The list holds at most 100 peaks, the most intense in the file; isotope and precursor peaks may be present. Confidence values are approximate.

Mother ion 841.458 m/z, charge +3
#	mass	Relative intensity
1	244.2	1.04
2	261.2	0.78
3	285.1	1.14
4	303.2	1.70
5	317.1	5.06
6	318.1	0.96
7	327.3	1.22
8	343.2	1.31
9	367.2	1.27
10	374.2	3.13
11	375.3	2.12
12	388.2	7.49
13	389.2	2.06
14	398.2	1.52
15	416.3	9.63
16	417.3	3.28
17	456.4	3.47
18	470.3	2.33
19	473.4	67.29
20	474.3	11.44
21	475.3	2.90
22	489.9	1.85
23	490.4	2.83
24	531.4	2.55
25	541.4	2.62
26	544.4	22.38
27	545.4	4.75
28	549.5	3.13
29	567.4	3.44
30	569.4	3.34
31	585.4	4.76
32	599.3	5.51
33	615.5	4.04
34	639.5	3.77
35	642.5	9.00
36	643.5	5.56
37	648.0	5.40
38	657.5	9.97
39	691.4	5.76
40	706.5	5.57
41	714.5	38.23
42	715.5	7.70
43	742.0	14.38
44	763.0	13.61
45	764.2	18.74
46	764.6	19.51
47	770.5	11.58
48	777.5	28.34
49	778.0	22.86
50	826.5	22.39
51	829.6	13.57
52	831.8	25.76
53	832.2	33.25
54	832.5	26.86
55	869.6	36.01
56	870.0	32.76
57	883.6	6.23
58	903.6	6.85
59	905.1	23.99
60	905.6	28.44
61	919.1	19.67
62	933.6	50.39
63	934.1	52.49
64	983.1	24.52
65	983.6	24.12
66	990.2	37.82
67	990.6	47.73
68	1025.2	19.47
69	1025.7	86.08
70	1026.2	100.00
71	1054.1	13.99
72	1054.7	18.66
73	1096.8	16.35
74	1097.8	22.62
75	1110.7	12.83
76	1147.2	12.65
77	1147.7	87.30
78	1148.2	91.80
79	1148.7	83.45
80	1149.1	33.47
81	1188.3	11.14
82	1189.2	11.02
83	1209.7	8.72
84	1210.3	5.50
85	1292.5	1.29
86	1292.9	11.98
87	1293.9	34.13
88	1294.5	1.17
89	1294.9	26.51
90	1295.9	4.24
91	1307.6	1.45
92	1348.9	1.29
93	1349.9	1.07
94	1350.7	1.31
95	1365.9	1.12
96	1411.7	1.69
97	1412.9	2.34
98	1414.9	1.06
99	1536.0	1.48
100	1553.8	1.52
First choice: TLPAGSQTLDDAGLAAALAAGLAGLQR
Match probability: 90%
Modified residues: none; Elemental formula: C108H184N32O37; Calculated mass: 2521.3500 Da; Share of listed intensity explained: 30%; Cleavages seen: 9 of 26; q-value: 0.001
Peak annotations: 416.3 is y3 +LQR | 473.4 is y4 +G | 544.4 is y5 +A | 657.5 is y6 +L | 714.5 is y7 +G | 1411.7 is b15 | 706.5 is b15(2+) | 742.0 is b16(2+) +A | 1553.8 is b17 +A | 777.5 is b17(2+) | 905.1 is b20(2+) +LAA | 933.6 is b21(2+) +G | 990.2 is b22(2+) +L | 1025.7 is b23(2+) +A | 1054.1 is b24(2+) +G | 1110.7 is b25(2+) +L | 456.4 is y4-NH3 | 1209.7 is b13-H2O | 869.6 is b9 or b19(2+) | 417.3 is y3+i | 474.3 is y4+i | 545.4 is y5+i | 715.5 is y7+i

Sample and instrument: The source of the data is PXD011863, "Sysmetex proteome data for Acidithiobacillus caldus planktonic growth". Material from Acidithiobacillus caldus was analysed. Conditions of this sample: material: planktonic cells. Digestion protease: trypsin. The instrument in this experiment was LTQ Orbitrap Elite. Low-resolution MS/MS; allow 0.5 m/z on fragment masses.